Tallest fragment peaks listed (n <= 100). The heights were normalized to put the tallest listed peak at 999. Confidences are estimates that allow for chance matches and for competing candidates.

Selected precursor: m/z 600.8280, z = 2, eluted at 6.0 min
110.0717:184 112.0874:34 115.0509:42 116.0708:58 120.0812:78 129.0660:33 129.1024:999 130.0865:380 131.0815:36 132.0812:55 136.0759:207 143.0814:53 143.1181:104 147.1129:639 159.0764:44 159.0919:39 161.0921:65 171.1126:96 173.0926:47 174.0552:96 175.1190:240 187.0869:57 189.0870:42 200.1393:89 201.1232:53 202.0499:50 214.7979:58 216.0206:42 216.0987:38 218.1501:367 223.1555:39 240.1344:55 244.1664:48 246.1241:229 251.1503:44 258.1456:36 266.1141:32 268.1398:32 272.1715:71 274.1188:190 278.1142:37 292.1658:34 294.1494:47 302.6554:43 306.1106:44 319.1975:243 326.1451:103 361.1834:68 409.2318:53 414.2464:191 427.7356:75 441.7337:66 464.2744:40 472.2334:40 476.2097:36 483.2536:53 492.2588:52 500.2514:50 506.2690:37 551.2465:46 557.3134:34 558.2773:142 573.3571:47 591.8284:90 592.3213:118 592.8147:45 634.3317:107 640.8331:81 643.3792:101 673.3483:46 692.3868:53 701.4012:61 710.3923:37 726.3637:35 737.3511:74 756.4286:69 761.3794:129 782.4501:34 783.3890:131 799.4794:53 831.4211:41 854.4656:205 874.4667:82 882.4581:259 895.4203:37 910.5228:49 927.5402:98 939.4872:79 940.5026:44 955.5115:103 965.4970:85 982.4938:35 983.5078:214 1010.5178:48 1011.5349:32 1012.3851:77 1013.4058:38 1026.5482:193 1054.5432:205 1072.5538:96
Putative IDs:
1) SWQRPAGVTAK, 99%
Molecular formula: C53H85N17O15
Calculated mass: 1199.6411 Da
Precursor error: +0.3 ppm
Share of listed intensity explained: 58%
Bonds covered: 9 of 10
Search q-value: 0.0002
From protein: PsbP C-terminal domain-containing protein (LOC100840022, I1I8I7)
Location: 174-184
Organism: Brachypodium distachyon
Precursor neutral mass: 1199.641 Da
Residues the ladder does not order: P5-A6
Fragment ions:
imm R-NH3	112.09
int AG	129.07
y1-H2O	129.10
y1-NH3	130.09
y1	147.11
imm W	159.09
int TA	173.09
y2-H2O	200.14
y2-NH3	201.12
y2	218.15
int GVT-H2O	240.13
a2	246.12
int GVT	258.15
b2	274.12
y3	319.20
b8++	441.73
y9++	464.27
b9-H2O++	483.25
b9++	492.26
y10++	557.31
b4	558.28
parent-H2O++	591.83
parent-NH3++	592.32
y7	643.38
b6	726.36
y8-NH3	782.45
b7	783.39
y8	799.48
a8	854.47
b8	882.46
y9	927.54
a9	955.51
b9-H2O	965.50
b9	983.51
a10	1026.55
b10	1054.54

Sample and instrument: The sample material stems from Brachypodium distachyon. The study looks for proteins that interact with the Brachypodium distachyon Regulator of Stress and Flowering protein (BdRFS) in healthy leaf tissue. An N-terminally His-SUMO-tagged BdRFS, truncated by its first 45 residues to make it soluble, was used as bait for co-immunoprecipitation, and the eluted proteins were identified by LC-MS/MS. Digestion: trypsin. Spectra were recorded on Q Exactive HF using HCD fragmentation.